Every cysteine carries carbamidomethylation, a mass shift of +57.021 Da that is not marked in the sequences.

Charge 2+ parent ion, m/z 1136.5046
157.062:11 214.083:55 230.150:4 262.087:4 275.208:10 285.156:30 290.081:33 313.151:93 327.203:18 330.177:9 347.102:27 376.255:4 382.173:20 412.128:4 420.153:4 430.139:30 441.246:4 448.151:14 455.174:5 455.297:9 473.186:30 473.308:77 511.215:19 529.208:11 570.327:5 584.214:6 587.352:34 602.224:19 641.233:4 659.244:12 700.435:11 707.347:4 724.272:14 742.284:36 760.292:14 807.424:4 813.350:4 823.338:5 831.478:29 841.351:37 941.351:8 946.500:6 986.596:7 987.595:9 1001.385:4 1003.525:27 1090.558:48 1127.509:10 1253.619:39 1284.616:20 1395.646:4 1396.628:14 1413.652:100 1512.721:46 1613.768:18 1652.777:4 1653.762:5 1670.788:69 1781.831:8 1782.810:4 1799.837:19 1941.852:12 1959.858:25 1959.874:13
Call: (+27.99)-AGGVCEGTVCYSGDMLNPTKK
How sure: strong, 90%
Not ruled out: none found
Elemental formula: C93H150N26O34S3
Monoisotopic mass: 2270.9970 Da
Error: -1.0 ppm
Explained intensity: 86%
Backbone bonds with an ion: 18 of 20
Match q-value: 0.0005
Species: Sordaria macrospora
Residues the ladder does not order: A1-G2
Marked peaks:
  275.208 y2+
  376.255 y3+
  473.308 y4+
  587.352 y5+
  700.435 y6+
  831.478 y7+
  946.500 y8+
  1003.525 y9+
  1090.558 y10+
  1253.619 y11+
  1413.652 y12+
  1512.721 y13+
  1613.768 y14+
  1670.788 y15+
  1799.837 y16+
  1959.858 y17+
  157.062 b2+
  214.083 b3+
  313.151 b4+
  473.186 b5+
  602.224 b6+
  659.244 b7+
  760.292 b8+
  455.297 y4-H2O+
  570.327 y5-NH3+
  1395.646 y12-H2O+
  1396.628 y12-NH3+
  1652.777 y15-H2O+
  1653.762 y15-NH3+
  1781.831 y16-H2O+
  1782.810 y16-NH3+
  1941.852 y17-H2O+
  455.174 b5-H2O+
  584.214 b6-H2O+
  641.233 b7-H2O+
  742.284 b8-H2O+
  841.351 b9-H2O+
  1001.385 b10-H2O+
  285.156 a4+
  1127.509 precursor-H2O++
  230.150 internal TK
  262.087 internal CE-CO
  290.081 internal CE
  327.203 internal PTK
  347.102 internal CEG
  441.246 internal NPTK
  448.151 internal CEGT

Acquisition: The analysed material came from Sordaria macrospora. Experimental condition: material: mycelium; medium: Sordaria Westergaard's medium with 50 nM biotin and 40 mg/L arginine; time: 4 days growth; treatment: biotin boost 10 µM, 30 min; extract: biotin affinity purification (Strep-Tactin). Peptides were produced with trypsin as the protease. Measured on Q Exactive HF. Charge deconvolution was applied to those fragments whose charge was readable.